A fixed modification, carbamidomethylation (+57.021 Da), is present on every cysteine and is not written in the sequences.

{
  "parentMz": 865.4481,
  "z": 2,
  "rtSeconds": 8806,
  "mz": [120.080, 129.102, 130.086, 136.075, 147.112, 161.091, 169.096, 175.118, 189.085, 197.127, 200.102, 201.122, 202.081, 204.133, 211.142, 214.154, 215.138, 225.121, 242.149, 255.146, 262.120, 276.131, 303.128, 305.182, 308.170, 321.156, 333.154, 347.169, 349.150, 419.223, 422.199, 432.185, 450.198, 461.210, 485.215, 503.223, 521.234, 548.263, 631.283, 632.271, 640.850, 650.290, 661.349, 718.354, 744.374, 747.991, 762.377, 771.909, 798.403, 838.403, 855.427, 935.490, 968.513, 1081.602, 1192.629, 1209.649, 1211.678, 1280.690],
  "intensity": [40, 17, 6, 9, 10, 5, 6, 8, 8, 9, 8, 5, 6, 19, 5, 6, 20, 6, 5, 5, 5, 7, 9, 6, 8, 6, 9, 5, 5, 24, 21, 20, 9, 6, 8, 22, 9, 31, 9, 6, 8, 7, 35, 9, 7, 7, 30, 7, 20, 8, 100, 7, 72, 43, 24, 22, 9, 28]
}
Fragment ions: 147.112: y(1) +K, 204.133: y(2) +G, 305.182: y(3) +T, 419.223: y(4) +N, 548.263: y(5) +E, 661.349: y(6) +I, 798.403: y(7) +H, 855.427: y(8) +G, 968.513: y(9) +I, 1081.602: y(10) +I, 1209.649: y(11) +Q, 1280.690: y(12) +A, 640.850: y(12)(2+), 189.085: b(2) +TS, 303.128: b(4) +GG, 450.198: b(5) +F, 521.234: b(6) +A, 762.377: b(8) +QI, 129.102: y(1)-H2O, 130.086: y(1)-NH3, 838.403: y(8)-NH3, 1192.629: y(11)-NH3, 432.185: b(5)-H2O, 503.223: b(6)-H2O, 631.283: b(7)-H2O, 632.271: b(7)-NH3, 744.374: b(8)-H2O, 161.091: a(2), 422.199: a(5), 200.102: internal-AQ, 202.081: internal-SGG, 214.154: internal-QI-CO, 242.149: internal-QI, 276.131: internal-GFA, 308.170: internal-IGH, 333.154: internal-GGFA, 347.169: internal-FAQ, 349.150: internal-SGGF, 120.080: F immonium
Call: TSGGFAQIIGHIENTGK
Confidence: near certain
Other candidates: none close
PTMs: none | Elemental formula: C75H120N22O25 | Calculated mass: 1728.8795 Da | Error: +1.2 ppm | Bonds covered: 14 of 16 | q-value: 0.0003 | Measured neutral mass: 1728.882 Da | Residues whose order the peaks leave open: T1-S2

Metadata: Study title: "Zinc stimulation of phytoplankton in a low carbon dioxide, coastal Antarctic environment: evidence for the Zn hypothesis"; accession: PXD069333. Conditions of this sample: organism: marine phytoplankton community (marine metagenome); material: seawater particulate biomass on GFF filter; setting: coastal Antarctic surface ocean, shipboard incubation; treatment: iron + zinc. Protease used: trypsin. The mass spectrometer used for acquisition was Orbitrap Fusion.